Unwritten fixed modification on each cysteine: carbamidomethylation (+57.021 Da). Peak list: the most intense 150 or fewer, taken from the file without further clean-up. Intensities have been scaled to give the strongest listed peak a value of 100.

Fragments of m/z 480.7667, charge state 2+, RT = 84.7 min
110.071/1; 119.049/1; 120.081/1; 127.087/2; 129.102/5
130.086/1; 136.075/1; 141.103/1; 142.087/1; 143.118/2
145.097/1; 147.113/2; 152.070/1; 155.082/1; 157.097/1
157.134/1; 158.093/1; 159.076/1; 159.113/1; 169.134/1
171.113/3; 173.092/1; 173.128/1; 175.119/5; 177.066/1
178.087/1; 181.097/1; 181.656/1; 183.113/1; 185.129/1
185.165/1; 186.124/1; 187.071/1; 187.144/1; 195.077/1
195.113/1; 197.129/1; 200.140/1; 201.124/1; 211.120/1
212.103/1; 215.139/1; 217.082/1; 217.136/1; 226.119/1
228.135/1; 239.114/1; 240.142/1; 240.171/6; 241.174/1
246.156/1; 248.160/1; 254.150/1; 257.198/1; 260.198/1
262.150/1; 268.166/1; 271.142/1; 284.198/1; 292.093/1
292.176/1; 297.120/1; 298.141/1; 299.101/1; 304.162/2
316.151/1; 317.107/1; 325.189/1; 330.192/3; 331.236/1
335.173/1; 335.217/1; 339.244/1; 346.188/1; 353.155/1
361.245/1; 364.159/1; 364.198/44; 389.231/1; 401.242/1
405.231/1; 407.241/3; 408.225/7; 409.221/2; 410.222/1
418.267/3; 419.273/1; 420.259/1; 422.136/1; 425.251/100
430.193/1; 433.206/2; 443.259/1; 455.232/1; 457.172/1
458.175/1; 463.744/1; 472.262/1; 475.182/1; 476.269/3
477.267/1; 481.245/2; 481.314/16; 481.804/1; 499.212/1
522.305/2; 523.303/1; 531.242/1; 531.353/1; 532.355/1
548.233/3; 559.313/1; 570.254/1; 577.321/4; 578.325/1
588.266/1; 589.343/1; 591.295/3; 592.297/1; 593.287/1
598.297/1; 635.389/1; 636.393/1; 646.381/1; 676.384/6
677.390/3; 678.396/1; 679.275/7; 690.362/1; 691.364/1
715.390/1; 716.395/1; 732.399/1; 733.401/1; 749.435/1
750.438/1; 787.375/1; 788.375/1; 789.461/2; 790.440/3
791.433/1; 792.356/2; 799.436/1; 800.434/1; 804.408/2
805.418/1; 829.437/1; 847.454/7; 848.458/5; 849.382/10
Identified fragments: [(136.075, "Y immonium"), (158.093, "y1-NH3"), (175.119, "y1"), (195.077, "b2-NH3"), (212.103, "b2"), (246.156, "y2"), (409.221, "y3"), (410.222, "y3 isotope"), (522.305, "y4"), (635.389, "y5"), (636.393, "y5 isotope"), (749.435, "y6"), (750.438, "y6 isotope")]
Potential peptides:
1. NPNLIYAR [fairly confident, 90%]
Molecular formula: C43H69N13O12
Monoisotopic mass: 959.5189 Da
Precursor mass error: -0.0 ppm
Share of listed intensity explained: 5%
Bond coverage: 6 of 7
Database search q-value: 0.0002
Species: Mycobacterium tuberculosis
Precursor neutral mass: 959.519 Da
Residues the ladder does not order: N1-P2
Probable second peptide in the scan: IGIMDEER (2+, m/z 481.74): b2 171.113, b3 284.198, y2 304.162, y3 433.206, y4 548.233, y5 679.275, y6 792.356, y7 849.382

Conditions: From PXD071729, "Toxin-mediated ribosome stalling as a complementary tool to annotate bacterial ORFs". This sample is of Mycobacterium tuberculosis H37Rv origin. Peptides were generated by digestion with trypsin. Mass spectrometer used: Orbitrap Eclipse.